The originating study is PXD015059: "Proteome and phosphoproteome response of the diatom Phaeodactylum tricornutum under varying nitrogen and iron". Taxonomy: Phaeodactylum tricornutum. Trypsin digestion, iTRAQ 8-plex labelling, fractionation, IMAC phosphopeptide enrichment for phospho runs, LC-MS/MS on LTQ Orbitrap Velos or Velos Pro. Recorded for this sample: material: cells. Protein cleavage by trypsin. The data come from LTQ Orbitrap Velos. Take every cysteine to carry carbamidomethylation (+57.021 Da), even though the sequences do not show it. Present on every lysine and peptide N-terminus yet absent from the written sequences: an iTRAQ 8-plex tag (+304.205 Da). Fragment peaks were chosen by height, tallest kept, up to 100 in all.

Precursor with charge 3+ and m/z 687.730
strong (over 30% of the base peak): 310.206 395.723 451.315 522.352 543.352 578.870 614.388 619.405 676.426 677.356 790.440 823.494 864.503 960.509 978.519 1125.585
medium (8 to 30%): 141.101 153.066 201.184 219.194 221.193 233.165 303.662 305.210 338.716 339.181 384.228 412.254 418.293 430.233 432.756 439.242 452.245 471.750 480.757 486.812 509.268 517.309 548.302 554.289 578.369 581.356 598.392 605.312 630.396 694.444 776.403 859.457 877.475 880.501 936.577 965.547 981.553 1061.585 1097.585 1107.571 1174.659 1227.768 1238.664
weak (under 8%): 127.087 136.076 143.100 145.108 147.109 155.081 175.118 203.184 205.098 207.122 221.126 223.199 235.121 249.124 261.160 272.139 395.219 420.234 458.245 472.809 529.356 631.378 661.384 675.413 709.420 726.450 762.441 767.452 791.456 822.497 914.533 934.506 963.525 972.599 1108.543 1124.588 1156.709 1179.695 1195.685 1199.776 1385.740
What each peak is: 451.315 y1 | 522.352 y2 | 619.405 y3 | 310.206 y3++ | 676.426 y4 | 338.716 y4++ | 823.494 y5 | 412.254 y5++ | 936.577 y6 | 452.245 b1 | 509.268 b2 | 677.356 b4 | 790.440 b5 | 877.475 b6 | 978.519 b7 | 1125.585 b8 | 1238.664 b9 | 1385.740 b10 | 859.457 b6-H2O | 960.509 b7-H2O | 1061.585 b8-CH4SO | 1107.571 b8-H2O | 762.441 a5 | 1097.585 a8 | 127.087 int(GP-CO) | 155.081 int(GP) | 205.098 int(FG) | 221.126 int(TF-CO) | 233.165 int(FI-CO) | 249.124 int(TF) | 261.160 int(FI) | 305.210 tag ion
Candidate sequences: {"M[Oxidation]GPALSTFIFGPAK": "near certain"}
Mods: oxidation on M1
Calculated mass: 2060.1590 Da
Cleavages seen: 12 of 13
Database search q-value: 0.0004
Protein match: ABC1 atypical kinase-like domain-containing protein (PHATRDRAFT_50052, B7GCR8)
Position in protein: 643-656
Taxon: Phaeodactylum tricornutum
Observed mass: 2060.168 Da